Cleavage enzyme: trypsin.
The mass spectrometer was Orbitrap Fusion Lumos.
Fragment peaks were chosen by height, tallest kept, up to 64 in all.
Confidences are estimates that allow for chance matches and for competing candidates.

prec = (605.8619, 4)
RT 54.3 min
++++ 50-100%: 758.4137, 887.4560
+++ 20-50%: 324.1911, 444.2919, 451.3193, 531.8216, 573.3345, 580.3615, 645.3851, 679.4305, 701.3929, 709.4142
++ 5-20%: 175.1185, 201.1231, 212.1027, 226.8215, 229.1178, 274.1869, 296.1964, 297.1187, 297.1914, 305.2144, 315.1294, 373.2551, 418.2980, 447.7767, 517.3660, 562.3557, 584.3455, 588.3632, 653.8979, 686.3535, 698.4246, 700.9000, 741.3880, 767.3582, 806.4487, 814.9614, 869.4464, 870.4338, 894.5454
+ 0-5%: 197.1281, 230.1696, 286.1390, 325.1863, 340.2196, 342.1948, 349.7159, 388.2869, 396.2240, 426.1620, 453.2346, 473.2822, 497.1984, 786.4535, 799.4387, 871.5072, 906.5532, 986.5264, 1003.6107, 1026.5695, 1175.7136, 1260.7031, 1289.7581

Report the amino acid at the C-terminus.
Residue: lysine (K).

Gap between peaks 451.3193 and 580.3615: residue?
Between the peaks lies a gap of 129.0422, matching glutamate (E), for which the residue mass is 129.0426.

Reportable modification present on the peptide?
Yes, the peptide carries a TMTpro tag on K3 and a TMTpro tag on K17.

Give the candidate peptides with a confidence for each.
HQK[TMTpro]PVPALNQPGGIVEK[TMTpro], probability 99%

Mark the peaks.
mz,ion
212.1027,PGG internal
305.2144,cleaved tag
325.1863,PGGI internal
340.2196,y3^2+
349.7159,b3^2+
396.2240,PALN internal
447.7767,b5^2+
451.3193,y1
473.2822,b10^3+
531.8216,b7^2+
562.3557,y2-18
580.3615,y2
588.3632,b8^2+
645.3851,b9^2+
679.4305,y3
698.4246,b3
700.9000,b10-17^2+
709.4142,b10^2+
786.4535,b12^2+
806.4487,b13-17^2+
814.9614,b13^2+
871.5072,b14^2+
894.5454,b5
906.5532,y6
1003.6107,y7
1175.7136,b8
1289.7581,b9

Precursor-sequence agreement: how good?
m/z (calc) = 605.8622; error = -0.5 ppm.